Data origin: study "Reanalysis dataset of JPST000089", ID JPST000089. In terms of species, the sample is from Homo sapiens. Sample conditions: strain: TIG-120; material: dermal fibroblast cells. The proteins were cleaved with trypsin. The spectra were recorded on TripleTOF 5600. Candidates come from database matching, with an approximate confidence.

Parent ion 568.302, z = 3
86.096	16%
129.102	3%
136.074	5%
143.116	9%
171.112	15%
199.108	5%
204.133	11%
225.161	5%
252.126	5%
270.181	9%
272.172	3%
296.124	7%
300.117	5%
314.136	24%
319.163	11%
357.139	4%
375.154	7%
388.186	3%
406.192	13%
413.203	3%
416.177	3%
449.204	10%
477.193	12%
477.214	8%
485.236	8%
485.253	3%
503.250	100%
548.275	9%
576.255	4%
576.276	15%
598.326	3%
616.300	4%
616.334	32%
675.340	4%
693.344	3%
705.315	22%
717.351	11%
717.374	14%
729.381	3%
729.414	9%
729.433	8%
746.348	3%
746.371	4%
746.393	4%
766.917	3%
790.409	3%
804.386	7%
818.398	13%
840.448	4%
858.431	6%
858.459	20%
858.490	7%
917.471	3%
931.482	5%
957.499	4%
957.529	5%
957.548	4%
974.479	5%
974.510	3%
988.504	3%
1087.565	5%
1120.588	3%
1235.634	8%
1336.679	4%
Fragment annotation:
y2 +GK: 204.133
y3 +D: 319.163
y4 +S: 406.192
y5 +P: 503.250
y5++: 252.126
y6 +L: 616.334
y7 +I: 729.414
y8 +E: 858.459
y9 +V: 957.529
y10 +Y: 1120.588
y11 +D: 1235.634
y12 +T: 1336.679
y13++ +P: 717.351
b2 +GL: 171.112
b3 +V: 270.181
b7: 746.371
b9 +VE: 974.479
b10 +I: 1087.565
y1-H2O: 129.102
y4-H2O: 388.186
y5-H2O: 485.236
y6-H2O: 598.326
y8-H2O: 840.448
a2: 143.116
internal PT: 199.108
internal PTD-H2O: 296.124
internal PSD: 300.117
internal PTD: 314.136
internal PSDG: 357.139
internal VPTD: 413.203
imm L/I: 86.096
imm Y: 136.074
Best match: GLVPTDYVEILPSDGK [99%]
Protein's organism: Homo sapiens
Observed mass: 1701.884 Da
Order not shown by the fragments: G1-L2, G15-K16